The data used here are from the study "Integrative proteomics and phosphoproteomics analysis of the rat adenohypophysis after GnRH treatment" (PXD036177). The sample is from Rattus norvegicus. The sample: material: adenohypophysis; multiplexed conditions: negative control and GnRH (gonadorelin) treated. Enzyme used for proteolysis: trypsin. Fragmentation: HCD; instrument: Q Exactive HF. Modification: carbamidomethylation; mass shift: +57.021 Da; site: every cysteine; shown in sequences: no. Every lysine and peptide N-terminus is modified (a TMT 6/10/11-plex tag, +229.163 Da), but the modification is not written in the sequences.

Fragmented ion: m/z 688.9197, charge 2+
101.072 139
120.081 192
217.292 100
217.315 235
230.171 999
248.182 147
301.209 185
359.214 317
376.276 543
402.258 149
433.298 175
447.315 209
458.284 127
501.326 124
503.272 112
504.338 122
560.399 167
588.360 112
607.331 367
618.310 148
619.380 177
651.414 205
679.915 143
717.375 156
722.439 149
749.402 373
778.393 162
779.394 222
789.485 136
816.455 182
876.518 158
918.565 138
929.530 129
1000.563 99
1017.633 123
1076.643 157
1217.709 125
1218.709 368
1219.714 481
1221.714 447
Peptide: ATVSGLWGK
Assignment confidence: 99%
Not ruled out: nothing close
Mods: only the fixed ones
Formula: C58[13C]8H107N13[15N]2O16
Calculated mass: 1375.8229 Da
Bonds covered: 7 of 8
Organism: Rattus norvegicus
Observed mass: 1375.825 Da
Order not shown by the fragments: G5-L6
Assignments:
230.171 → intact tag
376.276 → y1
301.209 → b1
619.380 → y3
433.298 → y2
876.518 → y6
1076.643 → y8
402.258 → b2
679.915 → prec-H2O²⁺
789.485 → y5
501.326 → b3
588.360 → b4
Further peaks fit a co-eluting peptide: EVCVVLAK, charge 2, m/z 688.42; its peaks: y2 447.315, b2 458.284, y3 560.399, b5 816.455, y6 918.565, y7 1017.633